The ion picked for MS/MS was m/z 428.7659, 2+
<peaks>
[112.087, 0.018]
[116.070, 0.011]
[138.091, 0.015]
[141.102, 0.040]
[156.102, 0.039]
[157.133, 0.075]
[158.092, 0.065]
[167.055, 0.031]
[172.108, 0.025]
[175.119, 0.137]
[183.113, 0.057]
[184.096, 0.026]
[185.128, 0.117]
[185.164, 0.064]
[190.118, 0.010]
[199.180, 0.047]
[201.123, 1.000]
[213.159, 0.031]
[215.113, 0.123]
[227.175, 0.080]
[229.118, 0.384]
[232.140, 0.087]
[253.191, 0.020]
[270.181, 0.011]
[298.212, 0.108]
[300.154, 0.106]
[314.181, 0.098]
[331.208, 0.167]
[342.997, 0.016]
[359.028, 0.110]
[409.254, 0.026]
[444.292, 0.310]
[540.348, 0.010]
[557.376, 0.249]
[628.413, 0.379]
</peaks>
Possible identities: {"DLALLVGR": "99%"}
Share of listed intensity explained: 90%; Organism: Actinosynnema pretiosum; Neutral mass: 855.517 Da; Order taken from the database: D1-L2
Annotation: imm. R-NH3 (112.087); internal LA-CO (157.133); y1-NH3 (158.092); y1 (175.119); internal LA (185.128); internal LV-CO (185.164); internal LL-CO (199.180); a2 (201.123); internal LV (213.159); y2-NH3 (215.113); internal LL (227.175); b2 (229.118); y2 (232.140); internal LVG (270.181); internal LAL (298.212); b3 (300.154); y3-NH3 (314.181); y3 (331.208); y4 (444.292); y5-NH3 (540.348); y5 (557.376); y6 (628.413)

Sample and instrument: Material from Actinosynnema pretiosum was analysed. The sample: strain: ATCC 31280; material: mycelium cell lysate; genotype: wild type; extract: photoaffinity probe pull-down, streptavidin enrichment; tmt mix: dead-YNE control probe (126) and QG-YNE AP-3 probe (127). Digestion of the proteins employed trypsin. Acquired on Orbitrap Fusion Lumos with HCD.